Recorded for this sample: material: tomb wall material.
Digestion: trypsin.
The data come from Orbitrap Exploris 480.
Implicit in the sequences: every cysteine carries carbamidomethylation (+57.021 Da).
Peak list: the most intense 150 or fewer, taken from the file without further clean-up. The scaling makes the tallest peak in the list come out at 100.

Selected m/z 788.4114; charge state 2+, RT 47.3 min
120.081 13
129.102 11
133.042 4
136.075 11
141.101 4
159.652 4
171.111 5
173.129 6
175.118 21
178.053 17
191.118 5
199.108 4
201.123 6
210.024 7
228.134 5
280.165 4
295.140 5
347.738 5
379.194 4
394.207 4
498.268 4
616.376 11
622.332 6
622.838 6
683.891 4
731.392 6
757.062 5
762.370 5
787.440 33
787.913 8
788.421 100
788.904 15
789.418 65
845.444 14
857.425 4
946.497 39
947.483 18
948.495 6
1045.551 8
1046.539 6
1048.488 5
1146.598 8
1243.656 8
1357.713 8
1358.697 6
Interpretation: AFGGPTVTNDGVTIAR
Confidence in the match: near certain
Runners-up: none
PTMs: none
Formula: C68H110N20O23
Precursor error: +1.9 ppm
Intensity explained: 32%
Neutral mass: 1574.808 Da
Peak assignments: 120.081 = Imm-F; 171.111 = internal-PT-CO; 173.129 = internal-TV-CO; 175.118 = y1; 191.118 = a2; 199.108 = internal-PT; 201.123 = internal-TV; 616.376 = y6; 622.332 = y12 2+; 622.838 = y12 2+ isotope; 731.392 = y7; 845.444 = y8; 946.497 = y9; 1045.551 = y10; 1146.598 = y11; 1243.656 = y12; 1357.713 = y14